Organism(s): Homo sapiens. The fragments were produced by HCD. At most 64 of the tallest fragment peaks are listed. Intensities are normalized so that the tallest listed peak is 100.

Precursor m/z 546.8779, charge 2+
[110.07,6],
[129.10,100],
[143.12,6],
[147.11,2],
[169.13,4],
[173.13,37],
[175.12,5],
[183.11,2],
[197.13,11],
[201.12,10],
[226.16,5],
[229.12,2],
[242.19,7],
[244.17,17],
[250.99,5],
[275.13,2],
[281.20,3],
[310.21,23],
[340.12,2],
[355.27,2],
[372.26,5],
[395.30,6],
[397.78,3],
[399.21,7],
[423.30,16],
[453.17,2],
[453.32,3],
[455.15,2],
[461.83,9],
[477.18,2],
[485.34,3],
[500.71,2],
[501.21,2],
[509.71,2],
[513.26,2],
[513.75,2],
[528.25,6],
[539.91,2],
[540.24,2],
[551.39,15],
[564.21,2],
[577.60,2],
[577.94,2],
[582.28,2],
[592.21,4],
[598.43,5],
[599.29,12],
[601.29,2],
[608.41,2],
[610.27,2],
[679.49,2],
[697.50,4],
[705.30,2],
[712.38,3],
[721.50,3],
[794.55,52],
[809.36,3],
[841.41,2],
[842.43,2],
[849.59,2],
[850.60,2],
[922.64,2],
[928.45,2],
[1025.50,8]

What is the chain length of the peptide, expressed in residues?
10 residues.

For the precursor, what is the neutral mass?
Using (m/z − 1.00728) × 2, the mass is 1091.741 Da.

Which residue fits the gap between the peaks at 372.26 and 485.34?
The gap is 113.08, which matches leucine or isoleucine (L/I), residue mass 113.08.

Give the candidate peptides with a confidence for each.
GLKPVILKPK (0.99)

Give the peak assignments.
{"129.10": "y1-H2O", "143.12": "a2", "147.11": "y1", "226.16": "y2-H2O", "244.17": "y2", "281.20": "b3-H2O", "310.21": "internal PVI", "355.27": "internal ILK", "372.26": "y3", "397.78": "y7++", "423.30": "internal PVIL", "461.83": "y8++", "485.34": "y4", "551.39": "internal PVILK", "598.43": "y5", "608.41": "b6", "697.50": "y6", "721.50": "b7", "794.55": "y7", "849.59": "b8", "850.60": "b8 iso1", "922.64": "y8"}

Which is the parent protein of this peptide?
Histidine ammonia-lyase (HAL, P42357), residues 291 to 300.